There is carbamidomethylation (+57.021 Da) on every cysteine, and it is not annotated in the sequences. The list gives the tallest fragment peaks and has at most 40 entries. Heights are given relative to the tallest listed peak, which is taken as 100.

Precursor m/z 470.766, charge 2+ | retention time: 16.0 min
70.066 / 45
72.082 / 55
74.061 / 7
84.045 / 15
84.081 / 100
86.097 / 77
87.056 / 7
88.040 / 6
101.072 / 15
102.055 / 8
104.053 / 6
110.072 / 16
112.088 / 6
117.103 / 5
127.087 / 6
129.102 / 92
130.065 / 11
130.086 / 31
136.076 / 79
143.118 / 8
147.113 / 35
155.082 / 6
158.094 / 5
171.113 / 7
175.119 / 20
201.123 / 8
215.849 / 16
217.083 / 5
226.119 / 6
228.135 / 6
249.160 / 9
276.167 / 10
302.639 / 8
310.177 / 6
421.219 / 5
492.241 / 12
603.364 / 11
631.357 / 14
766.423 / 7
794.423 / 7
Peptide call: YTRPIYK 95%
PTMs: none
Chemical formula: C45H69N11O11
Calculated mass: 939.5178 Da
Share of listed intensity explained: 65%
Neutral mass: 939.517 Da
Stretches of unproven order: Y1-R3, P4-I5
Fragment annotation:
147.113,y1 +K
310.177,y2 +Y
421.219,b3 +YTR
631.357,b5 +PI
794.423,b6 +Y
129.102,y1-H2O
130.086,y1-NH3
603.364,a5
766.423,a6
70.066,P immonium
74.061,T immonium
84.081,K-NH3 immonium
86.097,L/I immonium
112.088,R-NH3 immonium
136.076,Y immonium

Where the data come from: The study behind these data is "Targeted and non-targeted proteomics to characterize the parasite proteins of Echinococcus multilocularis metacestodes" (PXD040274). The biological material was derived from Echinococcus multilocularis. Sample conditions: material: metacestode vesicle tissue; method: nanoLC C18, Q Exactive, data-dependent label-free. The proteins underwent trypsin digestion. Tandem mass spectra were obtained by HCD.